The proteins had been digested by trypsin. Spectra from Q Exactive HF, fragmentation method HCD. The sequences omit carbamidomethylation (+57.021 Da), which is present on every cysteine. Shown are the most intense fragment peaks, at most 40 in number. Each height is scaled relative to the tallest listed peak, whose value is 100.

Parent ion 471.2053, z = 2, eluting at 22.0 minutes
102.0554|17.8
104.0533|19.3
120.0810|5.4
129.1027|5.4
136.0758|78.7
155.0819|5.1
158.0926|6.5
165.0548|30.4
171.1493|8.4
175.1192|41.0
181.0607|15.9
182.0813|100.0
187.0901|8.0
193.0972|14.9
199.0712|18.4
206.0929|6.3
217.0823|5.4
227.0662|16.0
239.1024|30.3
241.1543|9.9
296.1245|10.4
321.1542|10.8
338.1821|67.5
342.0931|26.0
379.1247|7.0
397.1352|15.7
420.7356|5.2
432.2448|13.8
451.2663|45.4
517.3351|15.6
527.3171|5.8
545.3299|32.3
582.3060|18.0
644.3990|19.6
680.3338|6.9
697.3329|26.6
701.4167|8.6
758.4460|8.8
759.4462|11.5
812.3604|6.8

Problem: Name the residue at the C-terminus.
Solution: Arginine, symbol R.

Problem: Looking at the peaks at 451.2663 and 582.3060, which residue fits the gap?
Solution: The gap amounts to 131.0397; the matching residue is methionine (M) at residue mass 131.0405.

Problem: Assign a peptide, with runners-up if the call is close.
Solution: EDDMIYR (very high, 99%)

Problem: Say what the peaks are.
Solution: [(102.0554, "a1"), (104.0533, "imm M"), (136.0758, "imm Y"), (158.0926, "y1-NH3"), (175.1192, "y1"), (217.0823, "a2"), (227.0662, "b2-H2O"), (321.1542, "y2-NH3"), (338.1821, "y2"), (342.0931, "b3-H2O"), (451.2663, "y3"), (582.3060, "y4"), (697.3329, "y5"), (812.3604, "y6")]

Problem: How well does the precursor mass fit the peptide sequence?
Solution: Calculated m/z 471.2053 implies an error of 0.0 ppm.

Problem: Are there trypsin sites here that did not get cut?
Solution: None present.

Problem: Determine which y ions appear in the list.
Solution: y1, y2, y3, y4, y5 and y6.

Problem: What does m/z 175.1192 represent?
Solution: m/z 175.1192: y1, the last residue (R), charge 1+.